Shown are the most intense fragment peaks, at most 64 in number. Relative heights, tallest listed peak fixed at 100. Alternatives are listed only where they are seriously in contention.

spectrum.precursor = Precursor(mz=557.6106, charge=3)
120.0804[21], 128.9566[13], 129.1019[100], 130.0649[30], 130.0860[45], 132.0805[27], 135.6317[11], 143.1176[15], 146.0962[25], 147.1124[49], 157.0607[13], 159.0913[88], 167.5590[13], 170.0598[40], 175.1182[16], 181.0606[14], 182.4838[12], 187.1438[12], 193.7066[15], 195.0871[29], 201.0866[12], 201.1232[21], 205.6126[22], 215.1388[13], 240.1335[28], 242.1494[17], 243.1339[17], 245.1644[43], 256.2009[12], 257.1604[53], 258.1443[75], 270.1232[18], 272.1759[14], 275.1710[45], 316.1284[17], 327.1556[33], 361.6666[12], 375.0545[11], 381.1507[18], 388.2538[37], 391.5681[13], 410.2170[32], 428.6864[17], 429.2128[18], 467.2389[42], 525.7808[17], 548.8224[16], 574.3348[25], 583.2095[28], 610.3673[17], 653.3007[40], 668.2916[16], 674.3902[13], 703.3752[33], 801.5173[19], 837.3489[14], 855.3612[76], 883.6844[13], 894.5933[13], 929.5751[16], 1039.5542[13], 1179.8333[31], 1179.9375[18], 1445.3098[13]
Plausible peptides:
#1 (+26)-VFHGADSDIEWLQK [85%]
#2 anything else [15%]
Modifications: an acetaldehyde adduct on the N-terminus | Mass error: -0.0 ppm | Bonds covered: 9 of 13 | Protein match: Exosome complex component 10 (EXOSC10, Q01780) | Location: 364-377 | Organism: Homo sapiens | Precursor neutral mass: 1669.810 Da
Fragment ions: 120.08 (Imm-F); 129.10 (y1-H2O+); 130.09 (y1-NH3+); 147.11 (y1+); 159.09 (Imm-W); 195.09 (internal HG); 205.61 (b3++); 215.14 (internal IE-CO); 242.15 (internal LQ); 243.13 (internal IE); 245.16 (a2+); 257.16 (y2-H2O+); 258.14 (y2-NH3+); 275.17 (y2+); 316.13 (internal EW); 327.16 (b6++); 361.67 (b7-H2O++); 381.15 (internal HGAD); 388.25 (y3+); 410.22 (b3+); 429.21 (internal IEW); 467.24 (b4+); 574.33 (y4+); 653.30 (b6+); 703.38 (y5+); 837.35 (b8-H2O+); 855.36 (b8+)

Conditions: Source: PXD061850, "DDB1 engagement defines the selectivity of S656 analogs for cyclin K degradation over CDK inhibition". Biological source: Homo sapiens. Experimental condition: strain: OCI-AML5; material: cells. For digestion, trypsin was used. Fragmentation by HCD; spectra measured on Q Exactive HF.